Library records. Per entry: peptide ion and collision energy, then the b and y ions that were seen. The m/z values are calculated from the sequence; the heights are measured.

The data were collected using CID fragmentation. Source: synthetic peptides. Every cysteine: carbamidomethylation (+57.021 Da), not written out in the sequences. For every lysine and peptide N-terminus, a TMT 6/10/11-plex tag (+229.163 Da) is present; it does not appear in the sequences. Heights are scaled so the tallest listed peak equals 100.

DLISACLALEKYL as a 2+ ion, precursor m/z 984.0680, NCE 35
345.20	23	b1
458.28	34	b2
571.37	36	b3
652.42	26	y3
658.40	21	b4
729.43	16	b5
755.43	2	y11^2
781.47	29	y4
836.99	100	b11^2
889.47	22	b6
894.55	23	y5
918.52	72	b12^2
965.59	38	y6
1002.55	14	b7
1073.59	29	b8
1078.67	14	y7
1186.67	17	b9
1238.70	25	y8
1309.74	17	y9
1315.71	18	b10
1396.77	62	y10
1509.85	12	y11
1622.94	9	y12

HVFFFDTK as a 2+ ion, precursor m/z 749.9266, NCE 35
367.23	34	b1
376.28	12	y1
466.30	36	b2
477.32	100	y2
592.35	13	y3
613.37	24	b3
739.42	15	y4
760.43	12	b4
886.49	26	y5
907.50	7	b5
1022.53	81	b6
1033.56	60	y6
1123.58	5	b7
1132.62	36	y7

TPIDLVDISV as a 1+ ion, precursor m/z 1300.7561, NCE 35
541.35	4	b3
656.38	55	b4
769.47	20	b5
868.53	27	b6
970.55	4	y9
983.56	100	b7
1096.65	77	b8
1183.68	27	b9

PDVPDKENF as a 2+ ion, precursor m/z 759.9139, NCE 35
441.23	3	y5^2
442.25	100	b2
541.32	33	b3
555.83	8	b6^2
620.35	24	b7^2
638.37	1	b4
677.37	33	b8^2
753.40	23	b5
766.43	36	y4
881.46	3	y5
978.51	48	y6
1077.58	59	y7
1192.60	2	y8